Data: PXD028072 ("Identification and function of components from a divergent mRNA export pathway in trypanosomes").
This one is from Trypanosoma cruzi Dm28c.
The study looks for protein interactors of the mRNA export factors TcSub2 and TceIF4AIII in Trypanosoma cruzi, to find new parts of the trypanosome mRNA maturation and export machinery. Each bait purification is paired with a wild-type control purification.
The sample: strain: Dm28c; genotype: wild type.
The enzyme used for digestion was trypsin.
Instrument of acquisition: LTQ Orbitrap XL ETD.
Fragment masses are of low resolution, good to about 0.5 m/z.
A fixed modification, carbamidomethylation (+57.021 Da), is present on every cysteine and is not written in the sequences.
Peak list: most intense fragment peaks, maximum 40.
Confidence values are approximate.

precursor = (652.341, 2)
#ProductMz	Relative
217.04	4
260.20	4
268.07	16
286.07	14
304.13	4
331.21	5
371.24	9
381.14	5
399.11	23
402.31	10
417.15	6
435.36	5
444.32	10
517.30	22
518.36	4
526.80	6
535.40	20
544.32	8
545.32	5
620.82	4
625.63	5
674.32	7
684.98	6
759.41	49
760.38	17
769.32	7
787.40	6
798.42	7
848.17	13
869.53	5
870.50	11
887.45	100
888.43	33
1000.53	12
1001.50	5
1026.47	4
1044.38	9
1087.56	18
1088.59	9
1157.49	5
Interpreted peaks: 217.04 b2 | 260.20 y2 | 286.07 b3-H2O | 304.13 b3 | 331.21 y3 | 371.24 y7-H2O^2+ | 399.11 b4-H2O | 402.31 y4 | 417.15 b4 | 435.36 y8-H2O^2+ | 444.32 y8^2+ | 517.30 y5 | 518.36 y5 isotope | 535.40 y10-H2O^2+ | 544.32 y10^2+ | 674.32 b6 | 759.41 y7 | 760.38 y7 isotope | 769.32 b7-H2O | 787.40 b7 | 869.53 y8-H2O | 870.50 y8-NH3 | 887.45 y8 | 888.43 y8 isotope | 1000.53 y9 | 1001.50 y9 isotope | 1026.47 b10-H2O | 1044.38 b10 | 1087.56 y10 | 1088.59 y10 isotope | 1157.49 b11
Top candidate: DTSIQEIDAALK
Chance of being right: 99%
Molecular formula: C55H94N14O22 | Matched intensity: 87% | Cleavages seen: 10 of 11 | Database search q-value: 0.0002 | Precursor neutral mass: 1302.667 Da | Residues the ladder does not order: D1-T2